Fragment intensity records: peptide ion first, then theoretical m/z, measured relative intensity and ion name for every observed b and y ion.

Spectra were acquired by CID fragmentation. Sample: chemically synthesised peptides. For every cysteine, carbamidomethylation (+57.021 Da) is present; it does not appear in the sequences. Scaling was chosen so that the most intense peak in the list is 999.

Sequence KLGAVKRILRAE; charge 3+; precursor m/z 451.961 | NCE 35
148.06 ... 19 "y1"
150.11 ... 1 "b3++"
188.10 ... 1 "y3++"
219.10 ... 3 "y2"
235.16 ... 1 "b5++"
242.19 ... 30 "b2"
299.21 ... 3 "b3"
301.19 ... 1 "y5++"
370.24 ... 6 "b4"
375.20 ... 6 "y3"
377.26 ... 14 "b7++"
379.24 ... 39 "y6++"
443.29 ... 30 "y7++"
469.31 ... 8 "b5"
488.28 ... 9 "y4"
490.34 ... 3 "b9++"
492.82 ... 85 "y8++"
528.34 ... 35 "y9++"
568.39 ... 5 "b10++"
597.41 ... 8 "b6"
601.37 ... 29 "y5"
613.39 ... 999 "y11++"
757.47 ... 7 "y6"
866.59 ... 1 "b8"
885.56 ... 1 "y7"
979.68 ... 1 "b9"
984.63 ... 1 "y8"

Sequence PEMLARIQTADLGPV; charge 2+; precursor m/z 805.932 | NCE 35
227.10 ... 8 "b2"
272.16 ... 208 "y3"
358.14 ... 56 "b3"
385.24 ... 157 "y4"
406.23 ... 2 "b7++"
470.26 ... 33 "b8++"
471.23 ... 41 "b4"
500.27 ... 227 "y5"
520.78 ... 32 "b9++"
535.30 ... 10 "y10++"
542.26 ... 41 "b5"
556.30 ... 22 "b10++"
570.82 ... 4 "y11++"
571.31 ... 140 "y6"
613.81 ... 511 "b11++"
627.36 ... 9 "y12++"
670.36 ... 293 "b12++"
672.36 ... 359 "y7"
698.37 ... 509 "b6"
698.87 ... 509 "b13++"
747.39 ... 199 "b14++"
757.41 ... 55 "y14++"
800.41 ... 2 "y8"
811.45 ... 96 "b7"
913.50 ... 99 "y9"
939.51 ... 789 "b8"
1040.56 ... 289 "b9"
1069.60 ... 145 "y10"
1111.59 ... 928 "b10"
1140.64 ... 134 "y11"
1226.62 ... 671 "b11"
1253.72 ... 53 "y12"
1339.70 ... 819 "b12"
1384.76 ... 54 "y13"
1396.73 ... 999 "b13"
1513.80 ... 1 "y14"

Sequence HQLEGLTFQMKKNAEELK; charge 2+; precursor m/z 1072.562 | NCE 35
379.21 ... 29 "b3"
389.24 ... 16 "y3"
508.25 ... 64 "b4"
518.28 ... 28 "y4"
565.27 ... 12 "b5"
589.32 ... 42 "y5"
657.34 ... 4 "b11++"
678.36 ... 140 "b6"
683.36 ... 17 "y11++"
703.36 ... 144 "y6"
721.38 ... 10 "b12++"
778.41 ... 17 "b13++"
779.40 ... 70 "b7"
790.43 ... 11 "y13++"
831.46 ... 184 "y7"
878.45 ... 91 "b15++"
883.46 ... 30 "y15++"
926.47 ... 137 "b8"
940.00 ... 256 "y16++"
942.97 ... 404 "b16++"
959.55 ... 152 "y8"
999.51 ... 999 "b17++"
1004.03 ... 213 "y17++"
1054.53 ... 433 "b9"
1090.59 ... 117 "y9"
1185.57 ... 154 "b10"
1218.65 ... 51 "y10"
1313.67 ... 174 "b11"
1365.72 ... 143 "y11"
1441.76 ... 135 "b12"
1466.77 ... 193 "y12"
1555.80 ... 30 "b13"
1579.85 ... 33 "y13"
1626.84 ... 40 "b14"
1636.87 ... 193 "y14"
1755.88 ... 64 "b15"
1765.92 ... 96 "y15"
1879.00 ... 175 "y16"
1884.93 ... 19 "b16"

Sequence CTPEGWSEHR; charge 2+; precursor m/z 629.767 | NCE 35
262.09 ... 126 "b2"
312.18 ... 78 "y2"
359.14 ... 18 "b3"
386.18 ... 26 "y6++"
441.22 ... 54 "y3"
450.70 ... 11 "y7++"
488.18 ... 44 "b4"
499.23 ... 999 "y8++"
528.25 ... 187 "y4"
542.71 ... 30 "b9++"
545.20 ... 79 "b5"
549.75 ... 65 "y9++"
714.33 ... 91 "y5"
731.28 ... 35 "b6"
771.35 ... 206 "y6"
818.31 ... 10 "b7"
900.40 ... 36 "y7"
947.36 ... 20 "b8"
997.45 ... 758 "y8"
1084.42 ... 68 "b9"
1098.50 ... 2 "y9"

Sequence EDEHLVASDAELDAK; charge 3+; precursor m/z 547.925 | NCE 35
218.15 ... 192 "y2"
223.63 ... 3 "y4++"
245.08 ... 18 "b2"
256.09 ... 67 "b4++"
288.16 ... 23 "y5++"
323.67 ... 174 "y6++"
333.18 ... 212 "y3"
362.17 ... 88 "b6++"
374.12 ... 8 "b3"
381.19 ... 138 "y7++"
397.69 ... 122 "b7++"
424.70 ... 590 "y8++"
441.20 ... 69 "b8++"
446.26 ... 741 "y4"
460.22 ... 313 "y9++"
498.72 ... 317 "b9++"
509.76 ... 64 "y10++"
511.18 ... 37 "b4"
534.24 ... 231 "b10++"
566.30 ... 23 "y11++"
575.30 ... 999 "y5"
598.76 ... 163 "b11++"
624.26 ... 43 "b5"
646.34 ... 824 "y6"
655.30 ... 86 "b12++"
699.35 ... 80 "y13++"
712.81 ... 199 "b13++"
723.33 ... 195 "b6"
748.33 ... 55 "b14++"
756.86 ... 17 "y14++"
761.37 ... 484 "y7"
794.37 ... 190 "b7"
848.40 ... 428 "y8"
881.40 ... 41 "b8"
919.44 ... 261 "y9"
996.43 ... 41 "b9"
1018.51 ... 1 "y10"
1067.46 ... 11 "b10"
1196.51 ... 7 "b11"

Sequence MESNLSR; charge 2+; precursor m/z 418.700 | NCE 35
175.12 ... 46 "y1"
245.14 ... 13 "y4++"
261.09 ... 404 "b2"
262.15 ... 162 "y2"
288.66 ... 11 "y5++"
348.12 ... 62 "b3"
353.18 ... 28 "y6++"
375.24 ... 145 "y3"
462.17 ... 42 "b4"
489.28 ... 92 "y4"
575.25 ... 34 "b5"
576.31 ... 999 "y5"
662.28 ... 11 "b6"
705.35 ... 251 "y6"

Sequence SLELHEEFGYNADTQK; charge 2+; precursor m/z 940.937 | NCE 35
275.17 ... 12 "y2"
330.17 ... 74 "b3"
376.22 ... 261 "y3"
443.25 ... 49 "b4"
448.71 ... 10 "y8++"
491.25 ... 155 "y4"
493.23 ... 13 "b8++"
522.24 ... 14 "y9++"
562.28 ... 186 "y5"
580.31 ... 381 "b5"
586.76 ... 16 "y10++"
603.28 ... 10 "b10++"
651.29 ... 12 "y11++"
660.30 ... 22 "b11++"
676.33 ... 383 "y6"
709.35 ... 469 "b6"
719.82 ... 814 "y12++"
753.33 ... 17 "b13++"
776.36 ... 454 "y13++"
803.85 ... 29 "b14++"
838.39 ... 563 "b7"
839.39 ... 386 "y7"
840.88 ... 244 "y14++"
896.41 ... 915 "y8"
897.42 ... 297 "y15++"
985.46 ... 538 "b8"
1042.48 ... 224 "b9"
1043.48 ... 822 "y9"
1172.52 ... 704 "y10"
1205.55 ... 380 "b10"
1301.56 ... 999 "y11"
1319.59 ... 191 "b11"
1390.63 ... 232 "b12"
1438.62 ... 487 "y12"
1505.65 ... 381 "b13"
1551.71 ... 54 "y13"
1606.70 ... 71 "b14"
1680.75 ... 17 "y14"
1734.76 ... 58 "b15"

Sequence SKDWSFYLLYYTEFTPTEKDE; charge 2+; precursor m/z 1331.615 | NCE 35
391.18 ... 27 "y3"
517.24 ... 50 "b4"
520.22 ... 31 "y4"
604.27 ... 49 "b5"
621.27 ... 55 "y5"
652.32 ... 16 "b10++"
680.30 ... 11 "y11++"
718.33 ... 919 "y6"
751.34 ... 158 "b6"
784.38 ... 20 "b12++"
819.37 ... 539 "y7"
848.90 ... 23 "b13++"
914.40 ... 261 "b7"
956.45 ... 46 "y15++"
966.44 ... 286 "y8"
972.96 ... 99 "b15++"
1027.49 ... 392 "b8"
1073.50 ... 39 "y17++"
1095.48 ... 372 "y9"
1140.57 ... 999 "b9"
1166.54 ... 116 "y18++"
1196.53 ... 696 "y10"
1200.58 ... 111 "b19++"
1224.05 ... 8 "y19++"
1288.10 ... 120 "y20++"
1303.64 ... 824 "b10"

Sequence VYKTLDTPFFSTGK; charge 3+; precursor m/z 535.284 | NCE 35
196.61 ... 1 "y4++"
204.13 ... 9 "y2"
263.14 ... 75 "b2"
270.14 ... 12 "y5++"
303.19 ... 5 "b5++"
305.18 ... 22 "y3"
343.68 ... 5 "y6++"
360.70 ... 23 "b6++"
391.23 ... 12 "b3"
392.21 ... 999 "y7++"
392.21 ... 999 "y4"
411.22 ... 116 "b7++"
442.73 ... 120 "y8++"
459.75 ... 52 "b8++"
492.28 ... 11 "b4"
500.24 ... 7 "y9++"
539.28 ... 71 "y5"
556.78 ... 2 "y10++"
605.37 ... 22 "b5"
606.82 ... 23 "b10++"
607.31 ... 29 "y11++"
650.33 ... 10 "b11++"
671.36 ... 180 "y12++"
686.35 ... 162 "y6"
700.86 ... 3 "b12++"
720.39 ... 69 "b6"
729.37 ... 7 "b13++"
752.89 ... 159 "y13++"
783.40 ... 244 "y7"
821.44 ... 255 "b7"
884.45 ... 19 "y8"
918.49 ... 1 "b8"
999.48 ... 5 "y9"
1065.56 ... 6 "b9"
1112.56 ... 1 "y10"
1212.63 ... 1 "b10"
1213.61 ... 2 "y11"

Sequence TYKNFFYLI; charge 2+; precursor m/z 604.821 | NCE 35
245.19 ... 162 "y2"
265.12 ... 44 "b2"
393.21 ... 56 "b3"
401.20 ... 6 "b6++"
408.25 ... 76 "y3"
482.73 ... 224 "b7++"
507.26 ... 23 "b4"
539.27 ... 999 "b8++"
554.30 ... 10 "y8++"
555.32 ... 67 "y4"
654.32 ... 86 "b5"
702.39 ... 10 "y5"
801.39 ... 195 "b6"
816.43 ... 47 "y6"
944.52 ... 178 "y7"
964.46 ... 429 "b7"
1077.54 ... 192 "b8"

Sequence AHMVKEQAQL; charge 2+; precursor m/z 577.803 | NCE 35
209.10 ... 593 "b2"
260.16 ... 65 "y2"
284.16 ... 1 "b5++"
331.20 ... 45 "y3"
340.14 ... 464 "b3"
412.71 ... 40 "b7++"
439.21 ... 350 "b4"
448.23 ... 54 "b8++"
459.26 ... 50 "y4"
512.26 ... 726 "b9++"
542.28 ... 302 "y9++"
567.31 ... 49 "b5"
588.30 ... 10 "y5"
696.35 ... 52 "b6"
716.39 ... 258 "y6"
815.46 ... 479 "y7"
824.41 ... 150 "b7"
895.45 ... 263 "b8"
946.50 ... 999 "y8"
1023.50 ... 4 "b9"
1083.56 ... 2 "y9"